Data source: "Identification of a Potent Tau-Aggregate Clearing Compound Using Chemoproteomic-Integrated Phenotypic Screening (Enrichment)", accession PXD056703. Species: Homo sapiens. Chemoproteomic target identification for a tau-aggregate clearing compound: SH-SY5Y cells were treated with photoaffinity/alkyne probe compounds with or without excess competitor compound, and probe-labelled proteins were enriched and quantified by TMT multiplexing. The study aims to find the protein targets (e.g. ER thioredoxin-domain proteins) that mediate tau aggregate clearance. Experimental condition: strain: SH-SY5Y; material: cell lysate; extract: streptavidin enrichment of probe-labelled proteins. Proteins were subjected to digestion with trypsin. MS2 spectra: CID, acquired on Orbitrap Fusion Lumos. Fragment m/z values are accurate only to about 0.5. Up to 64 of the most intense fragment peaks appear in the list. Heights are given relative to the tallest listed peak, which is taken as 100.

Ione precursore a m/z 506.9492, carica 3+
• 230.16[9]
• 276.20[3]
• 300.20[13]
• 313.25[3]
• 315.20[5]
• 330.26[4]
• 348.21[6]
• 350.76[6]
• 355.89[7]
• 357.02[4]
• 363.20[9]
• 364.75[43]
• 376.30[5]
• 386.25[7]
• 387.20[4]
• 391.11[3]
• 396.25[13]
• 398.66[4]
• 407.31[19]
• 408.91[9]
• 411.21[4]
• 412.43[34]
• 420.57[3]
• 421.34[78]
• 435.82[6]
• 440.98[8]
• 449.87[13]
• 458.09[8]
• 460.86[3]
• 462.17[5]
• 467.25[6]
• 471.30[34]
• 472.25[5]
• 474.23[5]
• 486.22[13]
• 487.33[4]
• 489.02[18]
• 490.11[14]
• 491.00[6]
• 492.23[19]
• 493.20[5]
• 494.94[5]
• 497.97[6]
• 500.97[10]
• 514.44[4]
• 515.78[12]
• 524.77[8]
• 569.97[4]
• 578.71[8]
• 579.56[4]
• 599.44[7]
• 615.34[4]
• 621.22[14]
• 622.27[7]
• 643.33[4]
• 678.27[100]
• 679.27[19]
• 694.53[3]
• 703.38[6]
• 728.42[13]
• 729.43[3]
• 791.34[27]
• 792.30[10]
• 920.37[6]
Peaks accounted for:
- y2+ +TR, 276.20
- y3+ +S, 363.20
- y4+ +E, 492.23
- y5+ +E, 621.22
- y6+ +G, 678.27
- y7+ +L, 791.34
- y7++, 396.25
- y8+ +E, 920.37
- y8++, 460.86
- y9++ +Q, 524.77
- y10++ +K[TMT6plex], 703.38
- b2+ +IK[TMT6plex], 471.30
- b3+ +Q, 599.44
- b3++, 300.20
- b4+ +E, 728.42
- b4++, 364.75
- b5++ +L, 421.34
- b6++ +G, 449.87
- b7++ +E, 514.44
- y4-H2O+, 474.23
- y9-H2O++, 515.78
- b5-H2O++, 412.43
- b6-H2O++, 440.98
- precursor-H2O+++, 500.97
- b2+ iso1, 472.25
- y4+ iso1, 493.20
- y6+ iso1, 679.27
- b4+ iso1, 729.43
- y7+ iso1, 792.30
Call: IK[TMT6plex]QELGEESTR, almost certain
Modifications: a TMT 6/10/11-plex tag on K2
Elemental formula: C61[13C]4H112N17[15N]O23
Precursor error: +0.4 ppm
Intensity explained: 70%
Cleavages seen: 9 of 10
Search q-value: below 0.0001
Order not shown by the fragments: T10-R11